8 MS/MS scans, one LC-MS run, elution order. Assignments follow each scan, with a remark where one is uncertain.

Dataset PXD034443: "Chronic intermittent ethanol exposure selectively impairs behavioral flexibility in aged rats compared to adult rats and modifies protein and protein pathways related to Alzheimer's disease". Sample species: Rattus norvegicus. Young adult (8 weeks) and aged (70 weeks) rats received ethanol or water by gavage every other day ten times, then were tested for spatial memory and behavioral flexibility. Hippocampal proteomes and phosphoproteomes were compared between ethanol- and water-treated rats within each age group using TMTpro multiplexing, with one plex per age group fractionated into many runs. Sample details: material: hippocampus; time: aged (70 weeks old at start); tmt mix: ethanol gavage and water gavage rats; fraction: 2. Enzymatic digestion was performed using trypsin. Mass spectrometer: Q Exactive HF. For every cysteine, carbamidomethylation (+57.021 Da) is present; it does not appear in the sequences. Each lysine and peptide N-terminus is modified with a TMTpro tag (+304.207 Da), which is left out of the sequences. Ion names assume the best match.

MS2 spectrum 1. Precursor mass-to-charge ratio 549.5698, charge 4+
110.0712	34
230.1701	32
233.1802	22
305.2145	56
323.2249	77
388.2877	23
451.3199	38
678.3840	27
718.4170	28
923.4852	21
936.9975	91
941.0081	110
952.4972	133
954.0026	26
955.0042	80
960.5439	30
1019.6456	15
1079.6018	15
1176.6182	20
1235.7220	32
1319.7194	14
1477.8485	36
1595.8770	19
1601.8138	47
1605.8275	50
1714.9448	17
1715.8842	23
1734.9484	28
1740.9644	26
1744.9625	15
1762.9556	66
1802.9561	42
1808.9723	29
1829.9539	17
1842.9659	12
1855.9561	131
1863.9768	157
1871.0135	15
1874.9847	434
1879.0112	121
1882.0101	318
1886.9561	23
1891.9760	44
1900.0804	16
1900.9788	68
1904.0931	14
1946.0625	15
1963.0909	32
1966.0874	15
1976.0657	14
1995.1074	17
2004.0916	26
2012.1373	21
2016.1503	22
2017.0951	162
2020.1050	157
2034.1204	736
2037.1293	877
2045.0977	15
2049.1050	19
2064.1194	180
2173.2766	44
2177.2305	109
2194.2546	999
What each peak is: none
Peptide: no peptide assigned
Measured neutral mass: 2194.250 Da

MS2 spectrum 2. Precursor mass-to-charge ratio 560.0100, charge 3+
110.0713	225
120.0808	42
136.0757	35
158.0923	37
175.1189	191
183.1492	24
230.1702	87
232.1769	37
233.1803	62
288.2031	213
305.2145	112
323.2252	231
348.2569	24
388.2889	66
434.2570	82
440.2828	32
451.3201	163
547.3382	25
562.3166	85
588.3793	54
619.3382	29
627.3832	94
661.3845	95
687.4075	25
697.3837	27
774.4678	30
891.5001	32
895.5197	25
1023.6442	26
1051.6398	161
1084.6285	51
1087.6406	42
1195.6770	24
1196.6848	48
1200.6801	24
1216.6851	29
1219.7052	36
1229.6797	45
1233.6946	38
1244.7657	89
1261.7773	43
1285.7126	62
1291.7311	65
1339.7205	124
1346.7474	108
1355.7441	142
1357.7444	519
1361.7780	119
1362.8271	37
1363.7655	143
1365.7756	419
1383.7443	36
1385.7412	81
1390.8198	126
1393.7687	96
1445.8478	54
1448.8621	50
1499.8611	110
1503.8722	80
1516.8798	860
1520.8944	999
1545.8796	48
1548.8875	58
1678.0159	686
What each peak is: 175.1189 = y1+, 288.2031 = y2+, 627.3832 = y5+, 1244.7657 = y8+, 434.2570 = b1+, 619.3382 = b3+, 1051.6398 = b4+, 1261.7773 = b6+, 1390.8198 = b7+, 158.0923 = y1-NH3+, 1023.6442 = a4+, 1362.8271 = a7+, 1678.0159 = precursor+, 305.2145 = intact tag
Peptide: EGQKPLELR (85%)
Mods: only the fixed ones
Monoisotopic mass: 1677.0070 Da
Measured neutral mass: 1677.008 Da

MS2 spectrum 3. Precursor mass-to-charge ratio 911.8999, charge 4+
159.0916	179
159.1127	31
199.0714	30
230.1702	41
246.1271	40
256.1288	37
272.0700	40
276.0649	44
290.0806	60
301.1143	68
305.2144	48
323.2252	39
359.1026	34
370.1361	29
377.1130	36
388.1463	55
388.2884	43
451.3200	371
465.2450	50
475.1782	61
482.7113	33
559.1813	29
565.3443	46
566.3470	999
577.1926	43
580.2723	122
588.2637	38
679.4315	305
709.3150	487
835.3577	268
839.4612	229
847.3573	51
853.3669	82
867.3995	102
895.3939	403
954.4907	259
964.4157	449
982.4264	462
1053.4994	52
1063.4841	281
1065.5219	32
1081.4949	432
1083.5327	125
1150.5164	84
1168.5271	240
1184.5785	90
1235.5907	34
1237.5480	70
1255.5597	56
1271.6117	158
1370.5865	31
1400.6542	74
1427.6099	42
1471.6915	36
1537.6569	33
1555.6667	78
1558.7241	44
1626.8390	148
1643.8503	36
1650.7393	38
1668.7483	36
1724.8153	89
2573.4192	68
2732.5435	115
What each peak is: 451.3200 = y1+, 566.3470 = y2+, 679.4315 = y3+, 839.4612 = y4+, 954.4907 = y5+, 1083.5327 = y6+, 1184.5785 = y7+, 1271.6117 = y8+, 1400.6542 = y9+, 1471.6915 = y10+, 1558.7241 = y11+, 465.2450 = b1+, 580.2723 = b2+, 709.3150 = b3+, 895.3939 = b4+, 982.4264 = b5+, 1081.4949 = b6+, 1168.5271 = b7+, 1255.5597 = b8+, 1370.5865 = b9+, 1427.6099 = b10+, 1555.6667 = b11+, 1668.7483 = b12+, 1065.5219 = y6-H2O+, 964.4157 = b5-H2O+, 1063.4841 = b6-H2O+, 1150.5164 = b7-H2O+, 1237.5480 = b8-H2O+, 1537.6569 = b11-H2O+, 1650.7393 = b12-H2O+, 867.3995 = a4+, 1053.4994 = a6+, 272.0700 = int(EC-H2O), 276.0649 = int(DC), 290.0806 = int(EC), 301.1143 = int(N[+0.9840]GQ), 359.1026 = int(CES-H2O), 377.1130 = int(CES), 388.1463 = int(SN[+0.9840]GQ), 159.0916 = imm. W, 305.2144 = intact tag
Peptide: CDEWSVSSN[+0.9840]GQIECESAESTEDCIDK (99%)
Mods: deamidation on N9
Monoisotopic mass: 3643.5733 Da
Measured neutral mass: 3643.570 Da

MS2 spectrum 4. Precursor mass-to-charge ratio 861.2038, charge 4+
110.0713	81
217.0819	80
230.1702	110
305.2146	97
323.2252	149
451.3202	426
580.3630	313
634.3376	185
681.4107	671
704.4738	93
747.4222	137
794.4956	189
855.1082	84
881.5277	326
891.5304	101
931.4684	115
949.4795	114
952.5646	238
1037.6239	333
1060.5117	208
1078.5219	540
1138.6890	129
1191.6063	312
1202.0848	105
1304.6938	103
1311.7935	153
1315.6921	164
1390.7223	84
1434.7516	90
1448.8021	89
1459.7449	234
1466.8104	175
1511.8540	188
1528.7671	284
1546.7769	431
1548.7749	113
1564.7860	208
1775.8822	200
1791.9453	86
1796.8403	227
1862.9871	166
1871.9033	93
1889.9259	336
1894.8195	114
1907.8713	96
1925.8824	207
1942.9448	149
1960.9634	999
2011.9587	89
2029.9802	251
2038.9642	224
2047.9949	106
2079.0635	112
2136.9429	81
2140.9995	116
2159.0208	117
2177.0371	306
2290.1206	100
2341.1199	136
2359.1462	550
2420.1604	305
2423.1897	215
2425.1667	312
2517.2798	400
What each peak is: 451.3202 = y1+, 580.3630 = y2+, 681.4107 = y3+, 794.4956 = y4+, 881.5277 = y5+, 952.5646 = y6+, 1390.7223 = b8+, 1564.7860 = b10+, 1775.8822 = b12+, 1889.9259 = b13+, 1960.9634 = b14+, 2047.9949 = b15+, 2177.0371 = b16+, 2290.1206 = b17+, 1037.6239 = b5-H3PO4+, 1315.6921 = b7-H2O+, 1459.7449 = b9-H2O+, 1466.8104 = b10-H3PO4+, 1546.7769 = b10-H2O+, 1791.9453 = b13-H3PO4+, 1871.9033 = b13-H2O+, 1862.9871 = b14-H3PO4+, 1942.9448 = b14-H2O+, 2029.9802 = b15-H2O+, 2079.0635 = b16-H3PO4+, 2159.0208 = b16-H2O+, 2359.1462 = b18-H2O+, 217.0819 = int(SE), 305.2146 = intact tag
Peptide: SSKGS[+79.9663]PTGSSPNNASELSLASLTEK (85%); else SS[+79.9663]KGSPTGSSPNNASELSLASLTEK (10%)
Mods: phosphorylation on S5
Monoisotopic mass: 3440.7858 Da
Measured neutral mass: 3440.786 Da

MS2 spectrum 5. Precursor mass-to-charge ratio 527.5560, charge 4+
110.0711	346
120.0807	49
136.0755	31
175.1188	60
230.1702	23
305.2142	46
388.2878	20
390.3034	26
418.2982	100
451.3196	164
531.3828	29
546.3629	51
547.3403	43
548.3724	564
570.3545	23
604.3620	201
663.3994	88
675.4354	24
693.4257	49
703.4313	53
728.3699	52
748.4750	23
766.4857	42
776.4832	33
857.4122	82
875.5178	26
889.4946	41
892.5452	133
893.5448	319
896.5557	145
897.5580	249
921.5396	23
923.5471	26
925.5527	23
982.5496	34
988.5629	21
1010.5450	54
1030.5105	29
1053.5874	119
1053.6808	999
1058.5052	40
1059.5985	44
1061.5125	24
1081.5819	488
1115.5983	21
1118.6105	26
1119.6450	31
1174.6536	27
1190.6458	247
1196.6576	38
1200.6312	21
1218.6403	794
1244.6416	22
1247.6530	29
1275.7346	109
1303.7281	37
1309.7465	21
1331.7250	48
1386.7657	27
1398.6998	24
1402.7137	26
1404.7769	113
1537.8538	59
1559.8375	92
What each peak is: none
Peptide: not identified
Measured neutral mass: 2106.195 Da

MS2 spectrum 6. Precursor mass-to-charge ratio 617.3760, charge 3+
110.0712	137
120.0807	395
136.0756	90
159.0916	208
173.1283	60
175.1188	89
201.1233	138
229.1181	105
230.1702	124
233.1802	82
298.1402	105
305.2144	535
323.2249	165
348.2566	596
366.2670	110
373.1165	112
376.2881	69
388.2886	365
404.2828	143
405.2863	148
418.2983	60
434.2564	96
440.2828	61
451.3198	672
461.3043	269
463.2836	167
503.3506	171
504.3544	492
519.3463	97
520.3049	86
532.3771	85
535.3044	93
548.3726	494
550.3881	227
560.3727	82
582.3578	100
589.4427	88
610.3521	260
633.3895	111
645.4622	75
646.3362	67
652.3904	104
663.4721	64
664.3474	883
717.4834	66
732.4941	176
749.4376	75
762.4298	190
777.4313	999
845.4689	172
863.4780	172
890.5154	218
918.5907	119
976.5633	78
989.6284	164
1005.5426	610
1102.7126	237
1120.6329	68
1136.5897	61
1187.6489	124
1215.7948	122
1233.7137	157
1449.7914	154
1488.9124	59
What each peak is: 451.3198 = y1+, 550.3881 = y2+, 663.4721 = y3+, 732.4941 = y4+, 434.2564 = b1+, 535.3044 = b2+, 664.3474 = b3+, 777.4313 = b4+, 890.5154 = b5+, 1005.5426 = b6+, 1187.6489 = b8+, 532.3771 = y2-H2O+, 645.4622 = y3-H2O+, 646.3362 = b3-H2O+, 749.4376 = a4+, 298.1402 = int(DLS[-18.0106]), 305.2144 = intact tag
Peptide: ETELLDLS[-18.0106]LVK (90%)
Mods: dehydration on S8
Monoisotopic mass: 1849.1058 Da
Measured neutral mass: 1849.106 Da

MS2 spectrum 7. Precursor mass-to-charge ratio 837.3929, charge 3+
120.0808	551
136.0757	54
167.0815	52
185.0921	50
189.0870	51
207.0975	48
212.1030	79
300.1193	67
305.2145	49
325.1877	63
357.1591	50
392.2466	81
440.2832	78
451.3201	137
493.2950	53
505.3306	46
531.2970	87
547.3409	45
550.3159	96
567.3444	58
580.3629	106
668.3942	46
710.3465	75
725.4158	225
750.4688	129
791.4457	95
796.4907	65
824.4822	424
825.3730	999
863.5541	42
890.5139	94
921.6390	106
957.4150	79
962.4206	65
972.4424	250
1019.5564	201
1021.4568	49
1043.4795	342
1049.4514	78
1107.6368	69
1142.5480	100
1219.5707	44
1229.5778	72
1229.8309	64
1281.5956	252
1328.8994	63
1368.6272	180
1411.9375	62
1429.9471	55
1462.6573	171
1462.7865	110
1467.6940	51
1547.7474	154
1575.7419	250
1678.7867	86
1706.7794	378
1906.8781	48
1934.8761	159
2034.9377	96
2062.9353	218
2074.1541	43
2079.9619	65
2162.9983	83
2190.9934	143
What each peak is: none
Peptide: unassigned
Measured neutral mass: 2509.157 Da

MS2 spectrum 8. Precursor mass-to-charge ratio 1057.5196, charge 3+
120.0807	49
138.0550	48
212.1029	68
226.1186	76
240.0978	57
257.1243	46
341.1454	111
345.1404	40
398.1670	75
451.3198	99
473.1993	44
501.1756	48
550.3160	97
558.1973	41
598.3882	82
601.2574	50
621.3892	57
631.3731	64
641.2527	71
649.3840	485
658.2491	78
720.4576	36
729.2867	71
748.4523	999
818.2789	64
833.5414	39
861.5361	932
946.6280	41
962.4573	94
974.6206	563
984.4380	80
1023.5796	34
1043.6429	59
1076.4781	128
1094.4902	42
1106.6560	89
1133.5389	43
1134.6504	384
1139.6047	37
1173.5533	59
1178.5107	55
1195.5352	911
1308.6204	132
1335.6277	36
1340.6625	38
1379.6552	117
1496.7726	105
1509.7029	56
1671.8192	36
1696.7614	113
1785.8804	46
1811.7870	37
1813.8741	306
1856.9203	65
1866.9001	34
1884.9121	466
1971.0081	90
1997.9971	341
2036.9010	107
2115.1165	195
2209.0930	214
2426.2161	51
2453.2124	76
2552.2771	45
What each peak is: 962.4573 = y8+, 1173.5533 = y10+, 1696.7614 = y15+, 1811.7870 = y16+, 2036.9010 = y18+, 550.3160 = b3+, 649.3840 = b4+, 748.4523 = b5+, 861.5361 = b6+, 974.6206 = b7+, 1134.6504 = b8+, 1813.8741 = b14+, 1884.9121 = b15+, 1997.9971 = b16+, 2209.0930 = b18+, 2453.2124 = b20+, 2552.2771 = b21+, 345.1404 = y3-H2O+, 473.1993 = y4-H2O+, 601.2574 = y5-H2O+, 631.3731 = b4-H2O+, 1866.9001 = b15-H2O+, 621.3892 = a4+, 720.4576 = a5+, 833.5414 = a6+, 946.6280 = a7+, 1106.6560 = a8+, 1785.8804 = a14+, 1856.9203 = a15+, 212.1029 = int(PN), 226.1186 = int(PQ), 257.1243 = int(QQ), 341.1454 = int(PQD), 398.1670 = int(PQDG), 501.1756 = int(CPQD), 120.0807 = imm. F
Peptide: GTSVVLICPQDGMEAIPNPFVQQQDT plus a sodium ion in place of a proton (+21.982 Da), site not determined (90%)
Measured neutral mass: 3169.537 Da